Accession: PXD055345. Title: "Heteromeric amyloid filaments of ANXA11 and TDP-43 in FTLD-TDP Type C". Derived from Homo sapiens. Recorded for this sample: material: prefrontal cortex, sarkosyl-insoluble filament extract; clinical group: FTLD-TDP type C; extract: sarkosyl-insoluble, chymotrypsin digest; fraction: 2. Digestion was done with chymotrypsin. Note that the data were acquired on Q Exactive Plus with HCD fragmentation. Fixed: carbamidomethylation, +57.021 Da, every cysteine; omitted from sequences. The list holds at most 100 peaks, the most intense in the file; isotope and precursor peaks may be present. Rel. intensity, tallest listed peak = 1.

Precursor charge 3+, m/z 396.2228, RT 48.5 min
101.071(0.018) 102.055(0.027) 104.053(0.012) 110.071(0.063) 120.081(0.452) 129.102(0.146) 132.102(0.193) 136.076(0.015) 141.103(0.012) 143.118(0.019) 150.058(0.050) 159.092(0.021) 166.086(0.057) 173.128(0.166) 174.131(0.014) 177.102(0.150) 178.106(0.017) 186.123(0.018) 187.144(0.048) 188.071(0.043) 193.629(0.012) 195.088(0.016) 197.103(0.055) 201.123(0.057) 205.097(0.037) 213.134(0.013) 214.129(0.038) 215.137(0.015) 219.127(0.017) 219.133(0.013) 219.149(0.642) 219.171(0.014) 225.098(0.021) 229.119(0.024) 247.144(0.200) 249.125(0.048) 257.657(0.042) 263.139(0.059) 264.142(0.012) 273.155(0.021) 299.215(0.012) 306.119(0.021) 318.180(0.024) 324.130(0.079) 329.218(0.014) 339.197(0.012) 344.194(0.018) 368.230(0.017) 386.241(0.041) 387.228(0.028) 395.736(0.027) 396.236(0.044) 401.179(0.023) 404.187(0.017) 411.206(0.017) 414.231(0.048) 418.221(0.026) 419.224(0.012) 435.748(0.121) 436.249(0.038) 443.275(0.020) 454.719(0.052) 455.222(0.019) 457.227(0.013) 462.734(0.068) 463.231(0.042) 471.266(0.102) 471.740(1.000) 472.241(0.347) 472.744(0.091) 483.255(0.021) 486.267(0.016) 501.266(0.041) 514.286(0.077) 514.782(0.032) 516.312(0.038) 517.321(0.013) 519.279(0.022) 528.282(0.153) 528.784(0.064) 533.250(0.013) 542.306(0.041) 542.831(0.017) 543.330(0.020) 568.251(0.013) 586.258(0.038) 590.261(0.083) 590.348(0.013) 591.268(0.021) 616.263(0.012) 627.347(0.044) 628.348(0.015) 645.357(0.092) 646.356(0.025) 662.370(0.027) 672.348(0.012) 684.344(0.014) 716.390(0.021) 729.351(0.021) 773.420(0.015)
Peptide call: GRLSGAERDLL
P(correct): 99%
Modified residues: none; Share of listed intensity explained: 41%; Backbone bonds with an ion: 8 of 10; Protein: Kelch repeat and BTB domain-containing protein 11 (KBTBD11, O94819); Location: 274-284; Residues the ladder does not order: G1-R2, L3-S4
What each peak is:
102.055	imm. E
132.102	y1
197.103	b2-NH3
214.129	b2
263.139	b6-NH3++
299.215	a3
401.179	internal ERD
414.231	b8++
443.275	a5
462.734	b9-H2O++
471.266	b5
471.740	b9++
472.241	b9++ isotope
472.744	b9++ 2nd isotope
516.312	y4
519.279	b10-H2O++
528.282	b10++
528.784	b10++ isotope
542.306	b6
627.347	y5-H2O
628.348	y5-H2O isotope
645.357	y5
646.356	y5 isotope
716.390	y6
773.420	y7